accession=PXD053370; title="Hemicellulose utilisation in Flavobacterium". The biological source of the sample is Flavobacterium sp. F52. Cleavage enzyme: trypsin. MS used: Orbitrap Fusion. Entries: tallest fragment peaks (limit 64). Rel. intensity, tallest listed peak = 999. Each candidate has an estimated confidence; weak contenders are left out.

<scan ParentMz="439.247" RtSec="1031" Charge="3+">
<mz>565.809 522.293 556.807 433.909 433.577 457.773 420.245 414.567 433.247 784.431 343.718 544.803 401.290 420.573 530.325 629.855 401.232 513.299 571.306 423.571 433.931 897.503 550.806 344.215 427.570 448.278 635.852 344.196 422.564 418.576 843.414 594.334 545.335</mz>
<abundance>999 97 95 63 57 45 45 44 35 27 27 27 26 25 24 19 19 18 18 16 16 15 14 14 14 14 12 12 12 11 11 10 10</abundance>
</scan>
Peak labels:
mz,ion
401.290,y3
530.325,y4
343.718,y5++
401.232,y6++
457.773,y7++
522.293,y8++
565.809,y9++
629.855,y10++
571.306,b10++
513.299,y4-NH3
784.431,y6-NH3
897.503,y7-NH3
556.807,y9-H2O++
433.247,prec-H2O+++
433.577,prec-NH3+++
433.909,prec-NH3+++ isotope
Best hit: GKSEIDRELLR
Estimated probability: 0.99
Molecular formula: C55H98N18O19 | Calculated monoisotopic mass: 1314.7256 Da | Matched intensity: 84% | From protein: ATP-dependent 6-phosphofructokinase (pfkA, A0A1G5HEW4) | Observed mass: 1314.719 Da | Order not fixed by the main ion series: none